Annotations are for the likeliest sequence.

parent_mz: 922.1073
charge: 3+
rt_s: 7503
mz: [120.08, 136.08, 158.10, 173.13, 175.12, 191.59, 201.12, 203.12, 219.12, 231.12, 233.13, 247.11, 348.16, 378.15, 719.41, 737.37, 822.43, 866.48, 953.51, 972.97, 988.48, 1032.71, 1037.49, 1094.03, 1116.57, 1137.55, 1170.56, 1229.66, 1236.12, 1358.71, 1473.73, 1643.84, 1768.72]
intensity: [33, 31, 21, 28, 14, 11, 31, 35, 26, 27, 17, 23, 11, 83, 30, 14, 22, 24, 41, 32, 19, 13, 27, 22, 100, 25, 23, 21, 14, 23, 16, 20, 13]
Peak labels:
mz,ion
120.08,F immonium
136.08,Y immonium
173.13,int. IS-CO
201.12,int. IS
203.12,int. VM-CO
219.12,a2
231.12,int. VM
247.11,b2
378.15,b3
719.41,y6
737.37,y12++
822.43,y14++
866.48,y7
953.51,y8
972.97,y17++
1037.49,y18++
1094.03,y19++
1116.57,y9
1137.55,y20++
1229.66,y10
1473.73,y12
1643.84,y14
Peptide call: M(ox)VMISLEGEDGLDEIYSFSESLRK - low / MVM(ox)ISLEGEDGLDEIYSFSESLRK - low
Protein: X-ray repair cross-complementing protein 5 (XRCC5, P13010); Taxon: Homo sapiens; Precursor neutral mass: 2763.300 Da

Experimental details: The biological material was derived from Homo sapiens. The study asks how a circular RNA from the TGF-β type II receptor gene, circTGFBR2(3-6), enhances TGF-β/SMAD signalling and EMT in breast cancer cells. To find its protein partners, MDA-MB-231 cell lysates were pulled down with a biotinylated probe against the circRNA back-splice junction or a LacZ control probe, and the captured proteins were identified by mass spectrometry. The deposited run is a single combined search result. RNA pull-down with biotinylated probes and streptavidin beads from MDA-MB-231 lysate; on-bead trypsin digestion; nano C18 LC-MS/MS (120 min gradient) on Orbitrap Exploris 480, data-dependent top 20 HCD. The sample: strain: MDA-MB-231; material: cell lysate; extract: RNA pull-down with biotinylated antisense probe, on-bead tryptic digest. enzyme=trypsin. Instrument and fragmentation method: Orbitrap Exploris 480, HCD.